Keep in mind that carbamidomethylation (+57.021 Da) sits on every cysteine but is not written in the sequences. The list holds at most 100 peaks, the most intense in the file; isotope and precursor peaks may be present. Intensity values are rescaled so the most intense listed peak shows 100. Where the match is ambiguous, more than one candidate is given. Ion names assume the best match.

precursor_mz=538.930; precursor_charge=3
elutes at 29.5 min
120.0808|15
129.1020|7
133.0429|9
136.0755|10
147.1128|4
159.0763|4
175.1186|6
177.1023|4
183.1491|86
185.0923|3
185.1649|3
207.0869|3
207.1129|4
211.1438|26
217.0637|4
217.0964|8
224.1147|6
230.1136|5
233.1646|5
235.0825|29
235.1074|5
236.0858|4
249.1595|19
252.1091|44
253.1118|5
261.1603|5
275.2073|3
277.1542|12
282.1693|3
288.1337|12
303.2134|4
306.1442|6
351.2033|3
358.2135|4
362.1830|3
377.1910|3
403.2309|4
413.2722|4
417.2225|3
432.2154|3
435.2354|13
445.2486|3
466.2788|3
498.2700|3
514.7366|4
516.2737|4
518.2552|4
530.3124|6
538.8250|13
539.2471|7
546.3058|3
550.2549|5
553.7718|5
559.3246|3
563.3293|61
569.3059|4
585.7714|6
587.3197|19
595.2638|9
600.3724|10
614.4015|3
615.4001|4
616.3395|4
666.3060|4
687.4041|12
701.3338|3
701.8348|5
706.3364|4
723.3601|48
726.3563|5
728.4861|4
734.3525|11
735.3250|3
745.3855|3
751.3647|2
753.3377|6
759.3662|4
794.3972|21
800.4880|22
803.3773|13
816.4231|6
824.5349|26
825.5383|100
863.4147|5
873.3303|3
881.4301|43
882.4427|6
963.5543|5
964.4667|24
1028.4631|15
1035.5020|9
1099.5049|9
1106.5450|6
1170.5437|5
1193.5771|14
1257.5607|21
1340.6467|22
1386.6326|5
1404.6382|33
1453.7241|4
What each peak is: 147.1128 [y1], 303.2134 [y2], 466.2788 [y3], 563.3293 [y4], 282.1693 [y4^2], 723.3601 [y5], 362.1830 [y5^2], 794.3972 [y6], 881.4301 [y7], 1028.4631 [y8], 514.7366 [y8^2], 1099.5049 [y9], 550.2549 [y9^2], 1170.5437 [y10], 585.7714 [y10^2], 1257.5607 [y11], 1404.6382 [y12], 759.3662 [y13^2], 211.1438 [b2], 358.2135 [b3], 445.2486 [b4], 587.3197 [b6], 734.3525 [b7], 129.1020 [y1-H2O], 546.3058 [y4-NH3], 706.3364 [y5-NH3], 863.4147 [y7-H2O], 432.2154 [y7-H2O^2], 964.4667 [y8-CH4SO], 1035.5020 [y9-CH4SO], 518.2552 [y9-CH4SO^2], 1106.5450 [y10-CH4SO], 553.7718 [y10-CH4SO^2], 1193.5771 [y11-CH4SO], 1340.6467 [y12-CH4SO], 1386.6326 [y12-H2O], 1453.7241 [y13-CH4SO], 498.2700 [b5-H2O], 569.3059 [b6-H2O], 803.3773 [b8-H2O], 183.1491 [a2], 559.3246 [a6], 159.0763 [internal SA], 207.1129 [internal FS-CO], 217.0964 [internal FS-H2O], 230.1136 [internal SAA], 233.1646 [internal IF-CO], 235.1074 [internal FS], 261.1603 [internal IF], 288.1337 [internal FSA-H2O], 306.1442 [internal FSA], 417.2225 [internal PYR], 120.0808 [Imm-F], 133.0429 [Imm-C(cam)], 136.0755 [Imm-Y]
Candidate: PIFSAAM[Oxidation]SACPYRK
Conf.: almost certain
Mods: oxidation on M7
Molecular formula: C71H111N19O20S2
Theoretical neutral mass: 1613.7694 Da
Cleavages seen: 13 of 13
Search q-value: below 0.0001
Species: Sordaria macrospora
Order taken from the database: none

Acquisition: Sampled organism(s): Sordaria macrospora. Sample details: strain: R19027 (wild type); genotype: wild type; genome: PRJNA391581; material: mycelium; time: 7 days; medium: BMM liquid medium; method: trypsin digestion, pH 8. enzyme=trypsin.